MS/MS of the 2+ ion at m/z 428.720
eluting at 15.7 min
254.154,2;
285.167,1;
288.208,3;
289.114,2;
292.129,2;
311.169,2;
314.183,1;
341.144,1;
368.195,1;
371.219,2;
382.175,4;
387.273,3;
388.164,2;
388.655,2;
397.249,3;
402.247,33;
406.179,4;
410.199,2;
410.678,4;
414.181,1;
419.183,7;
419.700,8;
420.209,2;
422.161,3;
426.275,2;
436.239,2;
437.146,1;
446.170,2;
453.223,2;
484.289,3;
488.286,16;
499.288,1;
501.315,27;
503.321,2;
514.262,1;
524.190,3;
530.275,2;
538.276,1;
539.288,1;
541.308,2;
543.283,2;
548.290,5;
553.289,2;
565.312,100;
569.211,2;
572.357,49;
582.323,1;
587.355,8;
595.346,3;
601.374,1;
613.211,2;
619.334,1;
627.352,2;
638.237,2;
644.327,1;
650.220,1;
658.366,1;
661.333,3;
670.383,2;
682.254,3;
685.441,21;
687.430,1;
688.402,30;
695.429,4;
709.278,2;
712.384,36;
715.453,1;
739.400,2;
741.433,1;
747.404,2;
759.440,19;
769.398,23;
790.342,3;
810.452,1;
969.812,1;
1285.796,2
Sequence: SGFYLNR
Probability correct: 85%
Close rivals: another sequence or form (15%)
Modifications: none; Chemical formula: C39H57N11O11; Calculated monoisotopic mass: 855.4239 Da; Backbone bonds with an ion: 4 of 6; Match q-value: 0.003; Observed mass: 855.425 Da; Order not shown by the fragments: L5-R7
Marked peaks: [(565.312, "y4"), (712.384, "y5"), (402.247, "y3"), (769.398, "y6"), (548.290, "y4-NH3"), (292.129, "b3"), (420.209, "precursor-NH3++")]
Likely also present: GNLANVIR/2 at m/z 428.76, with y3 387.273, y4 501.315, y5 572.357, y6 685.441

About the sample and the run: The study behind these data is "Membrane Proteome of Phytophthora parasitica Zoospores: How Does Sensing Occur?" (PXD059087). Sample organism: Phytophthora nicotianae. Experimental condition: material: zoospore flagella membrane fraction; time: zoospore stage; medium: V8 liquid medium, then 2% water agar for 7 days, zoospores released in water; extract: membrane-enriched (Mem-PER), SDS-PAGE gel band in-gel tryptic digest. Proteins were cut into peptides with trypsin. Which instrument? timsTOF Pro.